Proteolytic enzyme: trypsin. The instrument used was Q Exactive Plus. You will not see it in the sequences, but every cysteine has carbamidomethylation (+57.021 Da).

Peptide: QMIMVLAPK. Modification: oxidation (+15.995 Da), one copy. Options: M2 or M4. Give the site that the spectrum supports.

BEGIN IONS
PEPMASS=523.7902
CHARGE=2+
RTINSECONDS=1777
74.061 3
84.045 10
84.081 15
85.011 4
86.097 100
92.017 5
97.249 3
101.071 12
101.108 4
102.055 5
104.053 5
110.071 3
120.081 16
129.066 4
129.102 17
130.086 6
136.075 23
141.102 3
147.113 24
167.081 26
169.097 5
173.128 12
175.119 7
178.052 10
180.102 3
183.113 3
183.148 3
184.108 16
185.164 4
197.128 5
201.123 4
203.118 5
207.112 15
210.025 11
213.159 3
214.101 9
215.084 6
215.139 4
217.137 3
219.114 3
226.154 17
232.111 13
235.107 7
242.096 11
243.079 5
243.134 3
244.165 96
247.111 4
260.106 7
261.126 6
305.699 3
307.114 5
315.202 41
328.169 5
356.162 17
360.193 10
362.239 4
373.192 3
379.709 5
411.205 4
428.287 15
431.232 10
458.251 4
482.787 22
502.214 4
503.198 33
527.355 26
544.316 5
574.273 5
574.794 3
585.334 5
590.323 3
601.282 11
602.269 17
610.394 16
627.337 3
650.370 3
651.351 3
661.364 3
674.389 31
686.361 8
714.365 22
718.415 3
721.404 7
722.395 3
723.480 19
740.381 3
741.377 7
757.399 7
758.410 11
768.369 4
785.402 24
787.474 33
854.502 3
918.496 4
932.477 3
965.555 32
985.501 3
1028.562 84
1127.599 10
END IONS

The site is M4, and the peptide is written QMIM(+15.99)VLAPK. Modification at M4 explains b2 at 260.106, y6 at 674.389 and y7 at 787.474; modification at M2 does not.

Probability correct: 0.99
Annotation: imm Q-NH3 (84.045), imm K-NH3 (84.081), imm L/I (86.097), a1 (101.071), imm K (101.108), imm M (104.053), y1-H2O (129.102), y1-NH3 (130.086), internal AP-CO (141.102), y1 (147.113), internal AP (169.097), internal VL-CO (185.164), internal VL (213.159), internal M(+15.99)V-CO (219.114), y2-H2O (226.154), a2 (232.111), b2-H2O (242.096), b2-NH3 (243.079), y2 (244.165), internal M(+15.99)V (247.111), b2 (260.106), internal IM(+15.99) (261.126), y3 (315.202), b3-NH3 (356.162), internal IM(+15.99)V (360.193), b3 (373.192), y4 (428.287), internal M(+15.99)VLA (431.232), b4-H2O (502.214), b4-NH3 (503.198), y5 (527.355), b5-H2O (601.282), b5-NH3 (602.269), y6-CH4SO (610.394), y6 (674.389), b6-H2O (714.365), y7-CH4SO (723.480), b7-H2O (785.402), y7 (787.474)